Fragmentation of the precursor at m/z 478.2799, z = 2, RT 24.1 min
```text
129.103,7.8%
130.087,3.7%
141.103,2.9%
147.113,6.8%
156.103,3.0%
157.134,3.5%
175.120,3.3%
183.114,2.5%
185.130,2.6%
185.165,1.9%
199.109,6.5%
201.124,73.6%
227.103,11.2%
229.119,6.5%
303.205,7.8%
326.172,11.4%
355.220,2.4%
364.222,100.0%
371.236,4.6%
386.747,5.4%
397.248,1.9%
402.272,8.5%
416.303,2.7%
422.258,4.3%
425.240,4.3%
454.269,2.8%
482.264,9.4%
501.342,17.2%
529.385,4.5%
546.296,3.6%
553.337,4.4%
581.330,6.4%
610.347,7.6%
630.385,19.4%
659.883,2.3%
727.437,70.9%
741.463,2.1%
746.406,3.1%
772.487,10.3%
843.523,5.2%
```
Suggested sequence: DIPEVVGVK [confident, 99%]
Calculated mass: 954.5386 Da
Share of listed intensity explained: 82%
Backbone bonds with an ion: 6 of 8
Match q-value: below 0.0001
Protein: 4-hydroxy-tetrahydrodipicolinate synthase (dapA, Q72AX2)
Position in protein: 154-162
Neutral mass: 954.545 Da
Identified fragments:
```text
129.103,7.8% y1-H2O
130.087,3.7% y1-NH3
141.103,2.9% unassigned
147.113,6.8% y1
156.103,3.0% unassigned
157.134,3.5% unassigned
175.120,3.3% unassigned
183.114,2.5% unassigned
185.130,2.6% unassigned
185.165,1.9% unassigned
199.109,6.5% int. PE-CO
201.124,73.6% a2
227.103,11.2% int. PE
229.119,6.5% b2
303.205,7.8% y3
326.172,11.4% b3
355.220,2.4% y7-H2O++
364.222,100.0% y7++
371.236,4.6% unassigned
386.747,5.4% unassigned
397.248,1.9% unassigned
402.272,8.5% y4
416.303,2.7% unassigned
422.258,4.3% unassigned
425.240,4.3% int. PEVV
454.269,2.8% unassigned
482.264,9.4% int. PEVVG
501.342,17.2% y5
529.385,4.5% unassigned
546.296,3.6% unassigned
553.337,4.4% unassigned
581.330,6.4% int. PEVVGV
610.347,7.6% unassigned
630.385,19.4% y6
659.883,2.3% unassigned
727.437,70.9% y7
741.463,2.1% unassigned
746.406,3.1% unassigned
772.487,10.3% unassigned
843.523,5.2% unassigned
```

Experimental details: Species listed for the study: Nitratidesulfovibrio vulgaris str. Hildenborough and Methanococcus maripaludis S2. Sample conditions: material: whole cells; medium: CCMA medium, anaerobic, 37 °C; time: stationary phase. The peptides come from proteins digested with trypsin. The measurements used Orbitrap Exploris 480 as the mass spectrometer and HCD for fragmentation.